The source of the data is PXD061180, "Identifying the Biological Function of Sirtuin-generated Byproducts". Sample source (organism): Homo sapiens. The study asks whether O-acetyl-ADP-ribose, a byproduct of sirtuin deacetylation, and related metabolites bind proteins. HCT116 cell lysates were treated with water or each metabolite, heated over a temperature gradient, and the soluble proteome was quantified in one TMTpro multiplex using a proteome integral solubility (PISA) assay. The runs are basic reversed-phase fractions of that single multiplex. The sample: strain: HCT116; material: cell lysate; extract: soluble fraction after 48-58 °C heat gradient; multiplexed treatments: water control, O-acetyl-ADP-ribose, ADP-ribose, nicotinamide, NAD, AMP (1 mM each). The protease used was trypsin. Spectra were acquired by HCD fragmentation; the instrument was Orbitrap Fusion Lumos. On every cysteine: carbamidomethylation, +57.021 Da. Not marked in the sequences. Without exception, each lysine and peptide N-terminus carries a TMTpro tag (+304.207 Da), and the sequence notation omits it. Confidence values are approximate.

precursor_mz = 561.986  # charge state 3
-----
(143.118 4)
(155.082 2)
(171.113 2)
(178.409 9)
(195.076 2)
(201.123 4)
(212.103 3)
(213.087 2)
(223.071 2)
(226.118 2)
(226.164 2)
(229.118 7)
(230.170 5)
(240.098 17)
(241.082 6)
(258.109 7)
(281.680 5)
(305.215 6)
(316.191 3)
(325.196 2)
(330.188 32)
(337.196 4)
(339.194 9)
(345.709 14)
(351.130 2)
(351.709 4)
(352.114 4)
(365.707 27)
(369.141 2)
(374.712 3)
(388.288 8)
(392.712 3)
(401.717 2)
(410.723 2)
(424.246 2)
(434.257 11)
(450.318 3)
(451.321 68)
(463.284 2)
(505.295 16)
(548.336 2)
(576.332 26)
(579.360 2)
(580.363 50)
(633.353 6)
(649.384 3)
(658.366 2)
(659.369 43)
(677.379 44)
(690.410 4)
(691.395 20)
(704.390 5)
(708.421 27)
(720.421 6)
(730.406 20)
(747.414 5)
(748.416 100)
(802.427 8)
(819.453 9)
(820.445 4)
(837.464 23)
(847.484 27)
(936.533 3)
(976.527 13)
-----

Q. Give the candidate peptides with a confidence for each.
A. EAATAVEQEK
Assignment confidence: very strong
Close rivals: n/a

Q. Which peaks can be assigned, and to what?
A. 143.118 AV-CO internal, 171.113 AV internal, 201.123 VE-CO internal, 226.164 y1²⁺, 229.118 VE internal, 240.098 EQ-H2O internal, 258.109 EQ internal, 281.680 y2-H2O²⁺, 305.215 intact tag, 345.709 y3-H2O²⁺, 410.723 y4-NH3²⁺, 434.257 b1, 451.321 y1, 505.295 b2, 548.336 a3, 576.332 b3, 580.363 y2, 649.384 a4, 659.369 b4-H2O, 677.379 b4, 690.410 y3-H2O, 691.395 y3-NH3, 708.421 y3, 720.421 a5, 730.406 b5-H2O, 748.416 b5, 819.453 y4-H2O, 820.445 y4-NH3, 837.464 y4, 847.484 b6, 936.533 y5, 976.527 b7